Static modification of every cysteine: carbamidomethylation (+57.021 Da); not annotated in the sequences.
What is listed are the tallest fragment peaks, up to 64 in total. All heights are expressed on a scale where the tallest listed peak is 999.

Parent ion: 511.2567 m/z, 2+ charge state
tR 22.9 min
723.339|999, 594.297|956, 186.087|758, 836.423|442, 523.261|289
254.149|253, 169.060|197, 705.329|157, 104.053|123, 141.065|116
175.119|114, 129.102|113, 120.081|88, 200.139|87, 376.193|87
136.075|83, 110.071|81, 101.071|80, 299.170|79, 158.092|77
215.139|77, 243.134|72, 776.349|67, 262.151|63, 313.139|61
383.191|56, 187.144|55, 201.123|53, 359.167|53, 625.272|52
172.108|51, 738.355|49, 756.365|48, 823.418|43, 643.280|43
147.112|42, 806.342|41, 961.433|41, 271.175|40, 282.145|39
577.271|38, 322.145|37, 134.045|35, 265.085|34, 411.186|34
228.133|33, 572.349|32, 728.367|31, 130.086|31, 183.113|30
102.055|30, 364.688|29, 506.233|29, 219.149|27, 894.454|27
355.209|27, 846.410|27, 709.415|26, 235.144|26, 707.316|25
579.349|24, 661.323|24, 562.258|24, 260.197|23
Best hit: ANIEAFNSR
ID confidence: confident
Modified residues: none | Precursor error: -0.0 ppm | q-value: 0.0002 | Source protein: Striatin-interacting protein 2 (STRIP2, Q9ULQ0)
Assigned peaks:
723.339|999 <y6>, 594.297|956 <y5>, 186.087|758 <b2>, 836.423|442 <y7>, 523.261|289 <y4>
254.149|253 <unassigned>, 169.060|197 <b2-NH3>, 705.329|157 <y6-H2O>, 104.053|123 <unassigned>, 141.065|116 <unassigned>
175.119|114 <y1>, 129.102|113 <unassigned>, 120.081|88 <imm. F>, 200.139|87 <internal NI-CO>, 376.193|87 <y3>
136.075|83 <unassigned>, 110.071|81 <unassigned>, 101.071|80 <unassigned>, 299.170|79 <b3>, 158.092|77 <a2>
215.139|77 <internal IE-CO>, 243.134|72 <internal IE>, 776.349|67 <unassigned>, 262.151|63 <y2>, 313.139|61 <unassigned>
383.191|56 <unassigned>, 187.144|55 <unassigned>, 201.123|53 <unassigned>, 359.167|53 <y3-NH3>, 625.272|52 <unassigned>
172.108|51 <unassigned>, 738.355|49 <unassigned>, 756.365|48 <unassigned>, 823.418|43 <unassigned>, 643.280|43 <unassigned>
147.112|42 <unassigned>, 806.342|41 <unassigned>, 961.433|41 <unassigned>, 271.175|40 <a3>, 282.145|39 <b3-NH3>
577.271|38 <y5-NH3>, 322.145|37 <unassigned>, 134.045|35 <unassigned>, 265.085|34 <unassigned>, 411.186|34 <b4-NH3>
228.133|33 <internal NI>, 572.349|32 <unassigned>, 728.367|31 <unassigned>, 130.086|31 <unassigned>, 183.113|30 <unassigned>
102.055|30 <imm. E>, 364.688|29 <unassigned>, 506.233|29 <y4-NH3>, 219.149|27 <unassigned>, 894.454|27 <unassigned>
355.209|27 <unassigned>, 846.410|27 <unassigned>, 709.415|26 <unassigned>, 235.144|26 <unassigned>, 707.316|25 <unassigned>
579.349|24 <unassigned>, 661.323|24 <unassigned>, 562.258|24 <unassigned>, 260.197|23 <unassigned>

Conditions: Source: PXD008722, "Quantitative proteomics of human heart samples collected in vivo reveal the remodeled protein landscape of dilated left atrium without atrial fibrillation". The biological source of the sample is Homo sapiens. Sample details: material: right atrium biopsy; clinical group: mitral valve regurgitation; fraction: 2. Peptides were produced with trypsin as the protease. Recorded with HCD fragmentation (instrument: Q Exactive).